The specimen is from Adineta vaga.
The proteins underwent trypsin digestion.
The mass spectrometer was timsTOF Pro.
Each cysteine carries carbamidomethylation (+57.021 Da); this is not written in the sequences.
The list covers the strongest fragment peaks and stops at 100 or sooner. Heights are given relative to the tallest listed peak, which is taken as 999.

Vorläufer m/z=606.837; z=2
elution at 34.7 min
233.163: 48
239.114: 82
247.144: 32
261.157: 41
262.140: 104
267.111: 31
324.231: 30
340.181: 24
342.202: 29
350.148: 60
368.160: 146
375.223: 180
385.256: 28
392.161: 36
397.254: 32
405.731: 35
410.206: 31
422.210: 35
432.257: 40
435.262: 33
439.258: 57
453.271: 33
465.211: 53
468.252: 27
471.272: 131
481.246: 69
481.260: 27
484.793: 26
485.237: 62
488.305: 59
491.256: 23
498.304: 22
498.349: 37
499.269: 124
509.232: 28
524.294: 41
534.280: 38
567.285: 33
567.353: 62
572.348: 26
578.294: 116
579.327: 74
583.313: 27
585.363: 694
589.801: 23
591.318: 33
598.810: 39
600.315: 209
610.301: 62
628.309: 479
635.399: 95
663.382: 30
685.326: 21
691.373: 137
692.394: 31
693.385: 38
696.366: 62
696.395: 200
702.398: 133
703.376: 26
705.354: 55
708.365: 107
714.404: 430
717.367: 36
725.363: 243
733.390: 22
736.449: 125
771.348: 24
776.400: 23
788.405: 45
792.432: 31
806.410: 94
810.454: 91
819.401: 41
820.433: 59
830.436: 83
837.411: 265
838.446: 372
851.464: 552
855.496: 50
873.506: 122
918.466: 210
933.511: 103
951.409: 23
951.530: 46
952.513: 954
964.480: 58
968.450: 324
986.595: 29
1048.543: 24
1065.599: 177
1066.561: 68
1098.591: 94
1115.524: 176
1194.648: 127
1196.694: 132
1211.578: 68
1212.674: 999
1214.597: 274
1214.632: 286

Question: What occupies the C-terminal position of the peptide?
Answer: K (lysine).

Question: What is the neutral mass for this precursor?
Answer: The expression (m/z − 1.00728) × 2 evaluates to 1211.659 Da.

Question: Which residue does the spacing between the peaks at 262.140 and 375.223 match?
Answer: Gap: 113.083 | Match: leucine or isoleucine (L/I) | Residue mass: 113.084

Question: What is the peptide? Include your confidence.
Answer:
- FLTHEPIIDK (99%)

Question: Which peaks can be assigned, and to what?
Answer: y8 (952.513); y5 (585.363); y7 (851.464); b5 (628.309); y6 (714.404); b7 (838.446); b6 (725.363); a5 (600.315); y6-H2O (696.395); y3 (375.223); y9 (1065.599); internal-THE (368.160); a4 (471.272); b4 (499.269); y2 (262.140); b8-H2O (933.511); a7 (810.454); internal-TH (239.114); b9 (1066.561); y5-H2O (567.353); b5-H2O (610.301); internal-THE-H2O (350.148); b7-H2O (820.433); y4 (488.305); internal-PIID (439.258); internal-THEP (465.211); a2 (233.163); b8 (951.530); b2 (261.157); y9-H2O++ (524.294); internal-EPII (453.271); internal-HE (267.111); internal-PII (324.231); internal-IID (342.202); y8-NH3++ (468.252); b4-H2O (481.260); b9-H2O (1048.543)

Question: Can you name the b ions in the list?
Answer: b2, b4, b5, b6, b7, b8 and b9.

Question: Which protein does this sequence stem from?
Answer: Pescadillo homolog (EDS130_LOCUS27793, A0A814ZMW6, Adineta ricciae), residues 71 to 80; number of other genes with the same peptide: 6.

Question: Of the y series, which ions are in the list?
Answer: y2, y3, y4, y5, y6, y7, y8 and y9.